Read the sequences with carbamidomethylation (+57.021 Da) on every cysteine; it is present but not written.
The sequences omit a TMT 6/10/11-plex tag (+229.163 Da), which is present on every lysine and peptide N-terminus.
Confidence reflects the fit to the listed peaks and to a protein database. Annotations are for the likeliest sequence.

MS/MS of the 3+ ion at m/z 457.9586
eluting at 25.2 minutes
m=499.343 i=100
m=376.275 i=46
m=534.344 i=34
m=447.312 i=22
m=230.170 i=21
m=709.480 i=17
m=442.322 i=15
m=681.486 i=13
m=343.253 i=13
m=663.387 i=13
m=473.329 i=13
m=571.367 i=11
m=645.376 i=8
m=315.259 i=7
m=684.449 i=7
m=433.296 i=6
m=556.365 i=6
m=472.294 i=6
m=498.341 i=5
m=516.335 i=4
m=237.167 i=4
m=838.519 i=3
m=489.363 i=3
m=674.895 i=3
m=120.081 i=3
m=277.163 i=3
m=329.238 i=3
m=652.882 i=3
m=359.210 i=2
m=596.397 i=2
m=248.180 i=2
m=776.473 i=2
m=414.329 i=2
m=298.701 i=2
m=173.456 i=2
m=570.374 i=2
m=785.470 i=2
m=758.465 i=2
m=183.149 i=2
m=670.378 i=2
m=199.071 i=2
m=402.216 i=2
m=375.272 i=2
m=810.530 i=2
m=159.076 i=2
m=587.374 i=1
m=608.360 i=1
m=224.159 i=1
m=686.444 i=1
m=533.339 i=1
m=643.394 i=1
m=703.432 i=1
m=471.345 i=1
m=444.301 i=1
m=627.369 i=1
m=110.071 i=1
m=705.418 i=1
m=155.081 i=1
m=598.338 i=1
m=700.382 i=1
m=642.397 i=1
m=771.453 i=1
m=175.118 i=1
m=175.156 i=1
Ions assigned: 155.081 -> GP internal, 159.076 -> SA internal, 224.159 -> y2++, 230.170 -> cleaved tag, 315.259 -> a1, 343.253 -> b1, 376.275 -> y1, 414.329 -> a2, 442.322 -> b2, 447.312 -> y2, 471.345 -> a3, 499.343 -> b3, 516.335 -> y3-H2O, 534.344 -> y3, 596.397 -> b4, 645.376 -> y4-H2O, 663.387 -> y4, 681.486 -> a5, 709.480 -> b5, 758.465 -> y5-H2O, 776.473 -> y5, 810.530 -> a6, 838.519 -> b6
Best match: LVGPLESAK [confident]
Calculated mass: 1370.8539 Da
Precursor mass error: +0.1 ppm
Explained intensity: 74%
Cleavages seen: 8 of 8
Residues whose order the peaks leave open: none

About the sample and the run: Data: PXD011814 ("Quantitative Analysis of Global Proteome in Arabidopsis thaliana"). Sample from Arabidopsis thaliana. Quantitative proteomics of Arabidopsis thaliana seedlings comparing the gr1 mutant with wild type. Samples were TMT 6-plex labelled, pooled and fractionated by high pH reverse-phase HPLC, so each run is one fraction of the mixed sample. Sample conditions: material: seedling. Proteins were cut into peptides with trypsin. Spectra were recorded on Q Exactive using HCD fragmentation.